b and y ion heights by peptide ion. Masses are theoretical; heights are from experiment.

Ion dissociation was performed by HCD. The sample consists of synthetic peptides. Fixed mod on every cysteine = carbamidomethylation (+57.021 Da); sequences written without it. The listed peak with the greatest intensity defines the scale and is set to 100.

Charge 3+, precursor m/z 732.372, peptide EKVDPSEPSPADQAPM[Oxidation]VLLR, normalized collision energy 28
175.119 12 y1
258.145 3 b2
288.203 6 y2
357.213 5 b3
372.725 52 y6^2+
401.287 8 y3
408.244 10 y7^2+
472.240 15 b4
485.230 4 b9^2+
500.355 4 y4
533.756 2 b10^2+
569.275 4 b11^2+
613.832 36 y11^2+
626.788 5 b12^2+
647.391 5 y5
656.325 8 b6
657.348 3 y12^2+
690.818 11 b13^2+
705.874 16 y13^2+
726.336 24 b14^2+
744.444 100 y6
785.368 23 b7
815.481 24 y7
862.438 4 y16^2+
943.539 8 y8
969.452 20 b9
1058.566 9 y9
1137.542 5 b11
1226.656 4 y11
1252.569 5 b12
1451.665 7 b14

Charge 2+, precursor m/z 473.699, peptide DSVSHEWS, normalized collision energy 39
106.050 100 y1
203.066 56 b2
292.129 8 y2
302.135 3 b3
389.167 5 b4
421.172 4 y3
421.177 4 b7^2+
526.226 23 b5
558.231 18 y4
645.263 28 y5
655.268 35 b6
744.331 8 y6

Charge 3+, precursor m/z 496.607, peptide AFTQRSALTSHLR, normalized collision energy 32
175.119 11 y1
213.135 4 y3^2+
219.113 8 b2
256.651 5 y4^2+
288.203 4 y2
307.174 5 y5^2+
425.262 5 y3
512.294 16 y4
520.802 2 y9^2+
584.831 15 y10^2+
613.342 29 y5
635.355 100 y11^2+
691.352 2 b6
708.889 22 y12^2+
726.426 6 y6
762.389 11 b7
875.473 6 b8
884.495 2 y8
1063.553 1 b10

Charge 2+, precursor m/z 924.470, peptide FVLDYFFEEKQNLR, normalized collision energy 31
175.119 30 y1
247.144 100 b2
288.203 6 y2
360.228 10 b3
402.246 15 y3
475.255 36 b4
530.305 29 y4
532.280 11 y8^2+
605.814 19 y9^2+
638.318 11 b5
658.399 32 y5
687.346 45 y10^2+
744.859 29 y11^2+
785.387 7 b6
787.442 44 y6
801.402 81 y12^2+
850.936 10 y13^2+
916.485 69 y7
1063.553 97 y8
1210.621 81 y9
1373.685 38 y10
1488.712 47 y11
1601.796 34 y12

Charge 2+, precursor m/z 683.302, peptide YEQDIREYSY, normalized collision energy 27
182.081 48 y1
269.113 66 y2
293.113 76 b2
421.172 12 b3
432.177 3 y3
467.717 10 b7^2+
536.199 14 b4
537.249 12 y8^2+
549.249 4 b8^2+
561.219 2 y4
592.765 8 b9^2+
601.770 3 y9^2+
717.320 38 y5
805.384 16 b6
830.404 50 y6
934.427 22 b7
945.431 57 y7
1073.490 100 y8
1097.490 36 b8
1184.522 25 b9
1202.532 25 y9

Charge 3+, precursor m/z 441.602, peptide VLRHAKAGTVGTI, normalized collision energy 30
132.102 100 y1
233.150 30 y2
353.230 18 b6^2+
369.261 19 b3
388.748 7 b7^2+
417.259 8 b8^2+
467.783 25 b9^2+
506.320 19 b4
517.317 43 b10^2+
545.828 49 b11^2+
577.357 46 b5
596.352 39 b12^2+
705.452 14 b6

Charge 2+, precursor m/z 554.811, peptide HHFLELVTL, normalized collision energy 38
132.102 35 y1
233.150 95 y2
268.142 3 b4^2+
275.125 100 b2
332.218 1 y3
332.664 19 b5^2+
389.206 8 b6^2+
422.194 32 b3
489.264 2 b8^2+
535.278 23 b4
664.320 99 b5
777.404 60 b6
876.473 9 b7

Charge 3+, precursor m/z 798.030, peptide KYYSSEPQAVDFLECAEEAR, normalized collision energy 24
175.119 11 y1
246.156 18 y2
292.166 2 b2
368.158 7 y6^2+
375.199 19 y3
432.679 5 y7^2+
455.229 5 b3
489.221 10 y8^2+
492.227 21 b8^2+
504.241 26 y4
527.746 44 b9^2+
542.261 4 b4
562.756 9 y9^2+
575.278 30 y5
577.280 16 b10^2+
620.269 2 y10^2+
629.293 6 b5
634.793 34 b11^2+
669.803 4 y11^2+
708.328 22 b12^2+
735.309 66 y6
758.336 42 b6
764.870 11 b13^2+
817.878 16 y14^2+
829.391 7 b14^2+
855.388 2 b7
864.352 100 y7
909.406 3 b15^2+
944.925 2 b16^2+
977.436 41 y8
983.447 14 b8
1054.484 30 b9
1124.504 16 y9
1153.552 12 b10
1239.531 33 y10
1268.579 16 b11
1338.599 4 y11
1409.637 2 y12
1415.648 6 b12

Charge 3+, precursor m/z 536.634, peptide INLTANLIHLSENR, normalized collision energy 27
175.119 5 y1
228.134 91 b2
289.162 12 y2
341.218 10 b3
378.193 9 y6^2+
418.204 4 y3
434.735 3 y7^2+
442.266 2 b4
491.277 5 y8^2+
505.237 16 y4
513.303 6 b5
548.299 14 y9^2+
583.817 65 y10^2+
618.321 22 y5
634.341 81 y11^2+
690.883 100 y12^2+
747.905 75 y13^2+
755.379 43 y6
868.464 20 y7
981.548 7 y8
1095.591 4 y9
1166.628 5 y10
1267.675 3 y11